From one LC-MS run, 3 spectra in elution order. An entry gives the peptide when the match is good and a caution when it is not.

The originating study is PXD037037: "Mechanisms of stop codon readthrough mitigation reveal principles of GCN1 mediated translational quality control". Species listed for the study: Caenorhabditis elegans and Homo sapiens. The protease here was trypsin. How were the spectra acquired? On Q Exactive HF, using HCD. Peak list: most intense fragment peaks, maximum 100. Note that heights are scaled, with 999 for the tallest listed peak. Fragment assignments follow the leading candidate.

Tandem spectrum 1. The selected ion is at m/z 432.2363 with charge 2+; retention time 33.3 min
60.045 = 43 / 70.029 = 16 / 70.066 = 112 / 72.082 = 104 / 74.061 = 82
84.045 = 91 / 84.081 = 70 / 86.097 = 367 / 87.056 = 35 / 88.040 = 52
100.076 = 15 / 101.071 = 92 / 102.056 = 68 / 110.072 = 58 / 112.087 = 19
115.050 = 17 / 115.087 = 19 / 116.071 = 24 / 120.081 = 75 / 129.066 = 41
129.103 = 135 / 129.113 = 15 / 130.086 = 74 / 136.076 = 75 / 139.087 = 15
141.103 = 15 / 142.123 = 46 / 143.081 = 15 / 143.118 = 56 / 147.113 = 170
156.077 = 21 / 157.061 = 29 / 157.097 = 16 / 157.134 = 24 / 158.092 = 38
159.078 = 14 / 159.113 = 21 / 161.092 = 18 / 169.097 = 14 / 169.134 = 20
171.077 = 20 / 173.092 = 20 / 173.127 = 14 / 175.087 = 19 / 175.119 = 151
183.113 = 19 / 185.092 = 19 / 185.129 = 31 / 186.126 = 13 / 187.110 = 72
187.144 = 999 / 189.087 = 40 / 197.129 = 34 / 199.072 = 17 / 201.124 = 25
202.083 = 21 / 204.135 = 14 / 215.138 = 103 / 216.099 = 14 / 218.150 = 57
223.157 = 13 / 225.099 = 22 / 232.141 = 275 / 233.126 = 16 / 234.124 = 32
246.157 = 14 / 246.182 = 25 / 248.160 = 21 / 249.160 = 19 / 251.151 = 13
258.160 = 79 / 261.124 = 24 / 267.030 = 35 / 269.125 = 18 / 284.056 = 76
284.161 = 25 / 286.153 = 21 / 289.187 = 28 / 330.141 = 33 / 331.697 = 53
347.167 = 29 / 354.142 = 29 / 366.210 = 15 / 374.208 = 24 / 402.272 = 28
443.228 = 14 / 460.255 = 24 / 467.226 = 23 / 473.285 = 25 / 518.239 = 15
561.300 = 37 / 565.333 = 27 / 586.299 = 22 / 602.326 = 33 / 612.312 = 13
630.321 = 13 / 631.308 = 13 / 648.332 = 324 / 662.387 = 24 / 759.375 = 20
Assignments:
m/z 147.11: y1 +K
m/z 218.15: y2 +A
m/z 289.19: y3 +A
m/z 402.27: y4 +L
m/z 565.33: y5 +Y
m/z 662.39: y6 +P
m/z 331.70: y6²⁺
m/z 115.05: b2 +GG
m/z 202.08: b3 +S
m/z 129.10: y1-H2O
m/z 130.09: y1-NH3
m/z 201.12: y2-NH3
m/z 366.21: y7-H2O²⁺
m/z 87.06: a2
m/z 374.21: internal-PYL
m/z 60.05: imm S
m/z 70.07: imm P
m/z 84.08: imm K-NH3
m/z 86.10: imm L/I
m/z 136.08: imm Y
Matches:
1) GGSPYLAAK (0.90)
2) GGSPYIAAK (0.05)
The sequence fits with Ile and with Leu.
Mods: none | Formula: C39H62N10O12 | Precursor error: +3.7 ppm | Explained intensity: 25% | Bond coverage: 7 of 8 | Order not fixed by the main ion series: none

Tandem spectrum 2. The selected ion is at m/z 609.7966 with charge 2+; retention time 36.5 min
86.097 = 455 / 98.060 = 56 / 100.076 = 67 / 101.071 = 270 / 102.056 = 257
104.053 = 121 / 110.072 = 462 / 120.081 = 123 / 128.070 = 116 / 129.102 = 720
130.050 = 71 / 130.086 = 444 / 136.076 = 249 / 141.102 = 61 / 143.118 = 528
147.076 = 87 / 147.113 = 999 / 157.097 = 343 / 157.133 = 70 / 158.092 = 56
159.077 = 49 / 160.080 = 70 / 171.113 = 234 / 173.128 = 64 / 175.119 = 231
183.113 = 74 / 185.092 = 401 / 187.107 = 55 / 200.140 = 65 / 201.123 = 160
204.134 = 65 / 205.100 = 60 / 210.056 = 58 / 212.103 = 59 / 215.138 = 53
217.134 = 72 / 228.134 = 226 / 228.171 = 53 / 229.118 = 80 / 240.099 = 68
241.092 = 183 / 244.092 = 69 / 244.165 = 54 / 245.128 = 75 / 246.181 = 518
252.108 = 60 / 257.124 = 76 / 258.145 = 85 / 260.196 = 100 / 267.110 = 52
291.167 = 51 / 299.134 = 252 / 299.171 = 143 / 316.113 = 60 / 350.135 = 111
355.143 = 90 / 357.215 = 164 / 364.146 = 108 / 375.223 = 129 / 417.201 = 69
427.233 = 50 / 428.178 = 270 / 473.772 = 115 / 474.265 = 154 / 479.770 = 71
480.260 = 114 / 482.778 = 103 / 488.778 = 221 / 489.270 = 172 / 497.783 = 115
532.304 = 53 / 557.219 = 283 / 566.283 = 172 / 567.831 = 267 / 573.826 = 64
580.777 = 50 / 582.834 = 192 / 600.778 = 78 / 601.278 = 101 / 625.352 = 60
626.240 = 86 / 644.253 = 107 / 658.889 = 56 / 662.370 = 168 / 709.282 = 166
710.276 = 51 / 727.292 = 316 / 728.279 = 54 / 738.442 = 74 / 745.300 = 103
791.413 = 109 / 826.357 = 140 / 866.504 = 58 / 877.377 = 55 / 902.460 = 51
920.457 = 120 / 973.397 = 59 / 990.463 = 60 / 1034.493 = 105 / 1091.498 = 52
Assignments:
m/z 147.11: y1 +K
m/z 246.18: y2 +V
m/z 375.22: y3 +E
m/z 171.11: b2 +VA
m/z 129.10: y1-H2O
m/z 130.09: y1-NH3
m/z 228.17: y2-H2O
m/z 357.22: y3-H2O
m/z 826.36: b8-H2O
m/z 143.12: a2
m/z 601.28: precursor-NH3²⁺
m/z 102.06: imm E
Matches:
1) VAETANEEEVK (0.25)
2) EQAEEKEEVK (0.15)
More than one sequence is compatible with the scan.

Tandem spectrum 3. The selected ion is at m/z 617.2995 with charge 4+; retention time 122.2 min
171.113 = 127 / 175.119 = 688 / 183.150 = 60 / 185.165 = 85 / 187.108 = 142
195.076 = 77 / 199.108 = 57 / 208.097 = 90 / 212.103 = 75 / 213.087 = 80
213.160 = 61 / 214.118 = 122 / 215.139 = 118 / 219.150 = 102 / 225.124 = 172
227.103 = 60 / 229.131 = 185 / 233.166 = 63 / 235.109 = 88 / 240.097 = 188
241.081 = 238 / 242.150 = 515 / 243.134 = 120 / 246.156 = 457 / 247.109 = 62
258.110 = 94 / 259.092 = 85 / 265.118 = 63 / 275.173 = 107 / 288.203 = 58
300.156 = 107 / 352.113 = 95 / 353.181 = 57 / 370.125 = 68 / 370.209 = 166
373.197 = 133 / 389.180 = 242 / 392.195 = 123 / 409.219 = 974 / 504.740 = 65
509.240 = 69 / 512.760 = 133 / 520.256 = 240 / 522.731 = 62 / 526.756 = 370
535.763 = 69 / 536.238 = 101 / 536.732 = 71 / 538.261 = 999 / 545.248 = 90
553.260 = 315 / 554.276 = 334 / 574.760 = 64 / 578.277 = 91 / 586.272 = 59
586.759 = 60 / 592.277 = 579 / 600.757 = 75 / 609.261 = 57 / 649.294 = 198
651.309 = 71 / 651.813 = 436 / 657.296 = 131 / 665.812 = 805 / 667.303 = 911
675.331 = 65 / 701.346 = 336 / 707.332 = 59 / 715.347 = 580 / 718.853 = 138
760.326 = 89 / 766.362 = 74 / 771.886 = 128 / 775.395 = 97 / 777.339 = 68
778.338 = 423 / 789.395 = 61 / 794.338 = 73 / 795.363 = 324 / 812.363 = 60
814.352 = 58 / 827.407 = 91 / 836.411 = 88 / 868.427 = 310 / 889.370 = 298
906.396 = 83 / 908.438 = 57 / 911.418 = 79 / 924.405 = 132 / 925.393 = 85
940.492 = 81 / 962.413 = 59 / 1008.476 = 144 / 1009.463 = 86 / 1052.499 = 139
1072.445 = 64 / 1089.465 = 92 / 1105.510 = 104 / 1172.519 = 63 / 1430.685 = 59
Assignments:
m/z 175.12: y1 +R
m/z 246.16: y2 +A
m/z 409.22: y3 +Y
m/z 538.26: y4 +E
m/z 667.30: y5 +E
m/z 795.36: y6 +Q
m/z 924.41: y7 +E
m/z 242.15: b2 +LQ
m/z 370.21: b3 +Q
m/z 1052.50: b8
m/z 526.76: b8²⁺
m/z 592.28: b9²⁺ +M
m/z 665.81: b10²⁺ +F
m/z 715.35: b11²⁺ +V
m/z 771.89: b12²⁺ +L
m/z 836.41: b13²⁺ +E
m/z 229.13: y2-NH3
m/z 392.20: y3-NH3
m/z 520.26: y4-H2O
m/z 649.29: y5-H2O
m/z 778.34: y6-NH3
m/z 389.18: y6-H2O²⁺
m/z 906.40: y7-H2O
m/z 225.12: b2-NH3
m/z 353.18: b3-NH3
m/z 657.30: b10-NH3²⁺
m/z 827.41: b13-H2O²⁺
m/z 185.17: internal-VL-CO
m/z 213.16: internal-VL
m/z 215.14: internal-LE-CO
m/z 235.11: internal-YA
m/z 240.10: internal-EQ-H2O
m/z 241.08: internal-EE-H2O
m/z 243.13: internal-LE
m/z 258.11: internal-EQ
m/z 259.09: internal-EE
m/z 536.24: internal-FNHH
Matches:
1) LQQFFNHHMFVLEQEEYAR (0.99)
Mods: none | Formula: C113H160N30O31S | Precursor error: +4.1 ppm | Explained intensity: 62% | Bond coverage: 13 of 18 | Order not fixed by the main ion series: L1-Q2, F4-H8